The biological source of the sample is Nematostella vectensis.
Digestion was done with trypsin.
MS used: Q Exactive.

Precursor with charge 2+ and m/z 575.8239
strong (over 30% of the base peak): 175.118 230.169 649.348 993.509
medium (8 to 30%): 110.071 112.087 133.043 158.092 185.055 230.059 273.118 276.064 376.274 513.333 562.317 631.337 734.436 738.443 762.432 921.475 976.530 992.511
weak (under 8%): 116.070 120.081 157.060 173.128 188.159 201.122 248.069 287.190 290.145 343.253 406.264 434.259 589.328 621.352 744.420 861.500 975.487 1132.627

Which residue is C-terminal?
Arginine (R).

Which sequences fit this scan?
[TMT6plex]-GFQSLVDR (confidence 0.99)

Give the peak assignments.
112.087	R-NH3 immonium
120.081	F immonium
158.092	y1-NH3
173.128	internal SL-CO
175.118	y1
201.122	internal SL
230.169	whole tag
273.118	y2-NH3
287.190	b1
290.145	y2
406.264	a2
434.259	b2
562.317	b3
589.328	y5
621.352	a4
631.337	b4-H2O
649.348	b4
734.436	a5
744.420	b5-H2O
762.432	b5
861.500	b6
976.530	b7

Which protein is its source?
Myotubularin phosphatase domain-containing protein (NEMVEDRAFT_v1g173464, A7SR96), residues 362 to 369.

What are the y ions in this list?
y1, y2 and y5.

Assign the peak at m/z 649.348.
The annotation at m/z 649.348 is b4, which stands for the first 4 residues (GFQS), charge 1+.

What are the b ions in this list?
b1, b2, b3, b4, b5, b6 and b7.